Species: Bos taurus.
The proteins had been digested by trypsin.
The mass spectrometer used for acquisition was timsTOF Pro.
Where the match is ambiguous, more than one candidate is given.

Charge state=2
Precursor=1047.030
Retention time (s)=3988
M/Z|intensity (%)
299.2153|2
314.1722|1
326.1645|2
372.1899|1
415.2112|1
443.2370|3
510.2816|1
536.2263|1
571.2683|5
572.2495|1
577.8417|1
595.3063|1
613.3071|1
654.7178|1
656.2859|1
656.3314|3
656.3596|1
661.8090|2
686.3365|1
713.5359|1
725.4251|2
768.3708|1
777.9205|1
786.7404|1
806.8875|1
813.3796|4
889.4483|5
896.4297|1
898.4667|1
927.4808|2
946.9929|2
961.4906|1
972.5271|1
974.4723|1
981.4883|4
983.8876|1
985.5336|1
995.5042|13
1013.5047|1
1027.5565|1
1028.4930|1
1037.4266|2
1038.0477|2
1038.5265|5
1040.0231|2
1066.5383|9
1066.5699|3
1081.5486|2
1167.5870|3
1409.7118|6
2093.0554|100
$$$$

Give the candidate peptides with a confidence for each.
EALQELELTAPELHAEATK
Posterior probability: 99%
Alternative assignments: none

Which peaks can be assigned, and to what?
656.3314 -> y_6 | 898.4667 -> y_8 | 995.5042 -> y_9 | 1066.5383 -> y_10 | 1167.5870 -> y_11 | 1409.7118 -> y_13 | 946.9929 -> y_17++ | 314.1722 -> b_3 | 571.2683 -> b_5 | 813.3796 -> b_7 | 1038.5265 -> prec-NH3++ | 2093.0554 -> prec